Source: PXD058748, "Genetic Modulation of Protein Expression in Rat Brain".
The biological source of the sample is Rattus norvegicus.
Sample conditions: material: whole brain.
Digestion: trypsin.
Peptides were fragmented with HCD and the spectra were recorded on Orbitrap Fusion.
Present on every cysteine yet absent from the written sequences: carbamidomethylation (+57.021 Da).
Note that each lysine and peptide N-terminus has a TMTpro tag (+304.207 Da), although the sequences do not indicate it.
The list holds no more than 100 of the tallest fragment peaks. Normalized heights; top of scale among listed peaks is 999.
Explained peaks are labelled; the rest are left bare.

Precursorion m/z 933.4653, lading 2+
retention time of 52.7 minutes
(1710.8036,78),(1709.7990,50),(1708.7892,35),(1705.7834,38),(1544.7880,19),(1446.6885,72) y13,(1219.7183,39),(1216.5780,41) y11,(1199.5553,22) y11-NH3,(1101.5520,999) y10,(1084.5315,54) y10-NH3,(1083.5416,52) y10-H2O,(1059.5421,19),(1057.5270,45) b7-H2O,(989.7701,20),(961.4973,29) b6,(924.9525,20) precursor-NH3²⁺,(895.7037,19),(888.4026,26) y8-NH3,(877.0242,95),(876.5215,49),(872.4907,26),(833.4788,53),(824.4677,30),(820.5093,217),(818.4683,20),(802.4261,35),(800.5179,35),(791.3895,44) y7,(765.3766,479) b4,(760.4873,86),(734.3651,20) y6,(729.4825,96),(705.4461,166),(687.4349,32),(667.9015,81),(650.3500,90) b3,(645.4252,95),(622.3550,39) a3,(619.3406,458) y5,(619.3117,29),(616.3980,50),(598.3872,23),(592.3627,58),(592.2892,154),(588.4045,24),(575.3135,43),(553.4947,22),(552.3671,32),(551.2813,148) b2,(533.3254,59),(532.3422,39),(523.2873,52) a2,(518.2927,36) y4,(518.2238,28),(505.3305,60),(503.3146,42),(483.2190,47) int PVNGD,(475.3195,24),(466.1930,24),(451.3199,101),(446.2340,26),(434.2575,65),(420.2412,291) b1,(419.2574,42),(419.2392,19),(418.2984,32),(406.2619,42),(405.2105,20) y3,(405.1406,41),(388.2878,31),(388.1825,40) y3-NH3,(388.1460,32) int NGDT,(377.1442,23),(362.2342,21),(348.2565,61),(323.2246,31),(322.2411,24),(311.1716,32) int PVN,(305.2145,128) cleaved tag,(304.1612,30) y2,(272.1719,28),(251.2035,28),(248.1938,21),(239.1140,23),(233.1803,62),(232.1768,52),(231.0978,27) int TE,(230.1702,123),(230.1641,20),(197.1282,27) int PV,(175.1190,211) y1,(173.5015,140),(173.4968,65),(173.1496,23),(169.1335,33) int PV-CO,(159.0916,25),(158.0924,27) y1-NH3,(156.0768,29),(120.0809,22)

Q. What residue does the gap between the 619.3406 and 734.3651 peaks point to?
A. Delta = 115.0245; match: aspartate (D) (residue mass 115.0269).

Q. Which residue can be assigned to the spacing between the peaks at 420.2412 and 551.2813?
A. Delta = 131.0401; match: methionine (M) (residue mass 131.0405).

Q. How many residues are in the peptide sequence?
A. Residues: 14.

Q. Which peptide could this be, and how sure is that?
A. DMVDPVNGDTLTER
Assignment confidence: almost certain

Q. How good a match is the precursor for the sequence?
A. Calculation gives m/z 933.4653, hence an error of 0.0 ppm.